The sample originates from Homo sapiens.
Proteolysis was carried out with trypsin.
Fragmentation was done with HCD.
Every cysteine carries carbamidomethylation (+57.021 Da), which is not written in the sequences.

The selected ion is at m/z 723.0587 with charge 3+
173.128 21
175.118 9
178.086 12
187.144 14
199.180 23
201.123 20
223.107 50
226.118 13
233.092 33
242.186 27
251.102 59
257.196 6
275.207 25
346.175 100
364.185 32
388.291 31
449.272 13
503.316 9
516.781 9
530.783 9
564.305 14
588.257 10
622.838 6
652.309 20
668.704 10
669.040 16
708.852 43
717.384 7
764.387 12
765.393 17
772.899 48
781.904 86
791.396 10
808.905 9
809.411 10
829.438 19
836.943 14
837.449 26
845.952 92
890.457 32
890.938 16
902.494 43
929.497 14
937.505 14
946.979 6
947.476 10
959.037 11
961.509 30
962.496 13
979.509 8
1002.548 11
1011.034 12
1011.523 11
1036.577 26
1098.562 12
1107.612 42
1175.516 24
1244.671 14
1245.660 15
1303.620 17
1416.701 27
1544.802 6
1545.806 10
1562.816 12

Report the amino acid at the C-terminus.
K, lysine.

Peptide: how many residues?
The peptide is 18 residues long.

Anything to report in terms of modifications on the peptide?
No reportable modification.

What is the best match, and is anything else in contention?
YSLIKGNFHAVYRDDLKK, very high

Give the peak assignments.
173.13 = internal SL-CO; 201.12 = internal SL; 223.11 = a2; 233.09 = b2-H2O; 242.19 = internal IK; 251.10 = b2; 257.20 = y2-H2O; 275.21 = y2; 346.18 = b3-H2O; 364.19 = b3; 388.29 = y3; 503.32 = y4; 530.78 = b9++; 622.84 = y10++; 668.70 = y17+++; 669.04 = y17+++ isotope; 717.38 = p-NH3+++; 772.90 = y13-H2O++; 781.90 = y13++; 836.94 = y14-H2O++; 837.45 = y14-NH3++; 845.95 = y14++; 902.49 = y15++; 937.51 = y7; 946.98 = b16++; 947.48 = b16++ isotope; 959.04 = y16++; 1002.55 = y17++; 1011.03 = b17++; 1036.58 = y8; 1107.61 = y9; 1244.67 = y10; 1544.80 = y13-H2O; 1545.81 = y13-H2O isotope; 1562.82 = y13